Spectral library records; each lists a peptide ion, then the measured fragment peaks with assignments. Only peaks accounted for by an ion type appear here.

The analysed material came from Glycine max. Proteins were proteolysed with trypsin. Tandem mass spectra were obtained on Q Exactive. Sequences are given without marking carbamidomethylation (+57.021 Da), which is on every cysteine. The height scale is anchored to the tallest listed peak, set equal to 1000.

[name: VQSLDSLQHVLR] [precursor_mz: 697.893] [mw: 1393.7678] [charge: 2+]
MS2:
pk 101.072 175 <immonium Q>
pk 110.072 717 <immonium H>
pk 112.088 63 <immonium R-NH3>
pk 173.129 420 <SL-CO internal>
pk 175.119 551 <y(1)>
pk 188.103 58 <QS-CO internal>
pk 198.088 188 <QS-H2O internal>
pk 200.140 66 <a(2)>
pk 201.124 378 <SL internal>
pk 211.108 427 <b(2)-NH3>
pk 216.098 166 <QS internal>
pk 228.135 807 <b(2)>
pk 237.135 83 <HV internal>
pk 288.204 249 <y(2)>
pk 297.156 209 <b(3)-H2O>
pk 298.140 75 <b(3)-NH3>
pk 315.167 340 <b(3)>
pk 387.272 90 <y(3)>
pk 524.331 307 <y(4)>
pk 639.352 135 <y(11)-H2O++>
pk 639.852 149 <y(11)-H2O++ iso1>
pk 652.392 345 <y(5)>
pk 765.469 199 <y(6)>
pk 852.505 700 <y(7)>
pk 967.535 514 <y(8)>
pk 1167.649 1000 <y(10)>
Est. probability: 99%

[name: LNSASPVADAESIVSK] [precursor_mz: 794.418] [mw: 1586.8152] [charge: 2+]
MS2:
pk 129.102 500 <y(1)-H2O>
pk 147.113 194 <y(1)>
pk 211.107 432 <b(2)-NH3>
pk 228.134 1000 <b(2)>
pk 234.145 587 <y(2)>
pk 273.120 174 <NSA internal>
pk 297.157 747 <b(3)-H2O>
pk 315.166 421 <b(3)>
pk 333.215 510 <y(3)>
pk 368.194 171 <b(4)-H2O>
pk 383.194 858 <PVAD internal>
pk 583.274 223 <PVADAE internal>
pk 662.377 190 <y(6)>
pk 919.471 413 <y(9)>
pk 1115.596 949 <y(11)>
pk 1202.626 208 <y(12)>
Est. probability: 99%

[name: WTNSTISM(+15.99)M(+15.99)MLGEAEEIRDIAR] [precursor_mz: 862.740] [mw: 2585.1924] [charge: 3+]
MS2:
pk 246.156 114 <y(2)>
pk 260.140 231 <a(2)>
pk 270.124 171 <b(2)-H2O>
pk 285.120 355 <TNS-H2O internal>
pk 288.134 352 <b(2)>
pk 303.130 134 <TNS internal>
pk 359.241 1000 <y(3)>
pk 372.232 135 <y(6)++>
pk 384.166 174 <b(3)-H2O>
pk 385.151 133 <b(3)-NH3>
pk 402.178 120 <b(3)>
pk 436.750 137 <y(7)++>
pk 474.271 182 <y(4)>
pk 536.792 347 <y(9)++>
pk 629.824 436 <y(11)++>
pk 686.367 362 <y(12)++>
pk 726.427 117 <y(6)-NH3>
pk 743.454 167 <y(6)>
pk 751.885 310 <y(13)++>
pk 872.491 140 <y(7)>
pk 910.438 888 <y(16)-CH4SO++>
pk 942.440 179 <y(16)++>
pk 984.508 108 <y(8)-NH3>
pk 1055.544 151 <y(9)-NH3>
pk 1072.566 173 <y(9)>
pk 1241.610 382 <y(11)-NH3>
pk 1354.702 115 <y(12)-NH3>
pk 1355.702 115 <y(12)-NH3 iso1>
Est. probability: 90%
Other candidates: WTNSTISM(+15.99)MM(+15.99)LGEAEEIRDIAR (confidence 5%)

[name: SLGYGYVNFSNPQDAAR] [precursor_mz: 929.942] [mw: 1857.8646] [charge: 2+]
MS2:
pk 136.076 957 <immonium Y>
pk 173.129 683 <a(2)>
pk 175.119 241 <y(1)>
pk 183.112 118 <b(2)-H2O>
pk 193.096 129 <GY-CO internal>
pk 201.123 118 <b(2)>
pk 221.093 117 <GY internal>
pk 226.119 134 <PQ internal>
pk 258.143 118 <b(3)>
pk 278.116 125 <GYG internal>
pk 317.194 607 <y(3)>
pk 641.301 121 <b(6)>
pk 657.335 1000 <y(6)>
pk 858.399 190 <y(8)>
pk 1119.515 612 <y(10)>
pk 1218.594 458 <y(11)>
pk 1438.670 161 <y(13)>
Est. probability: 99%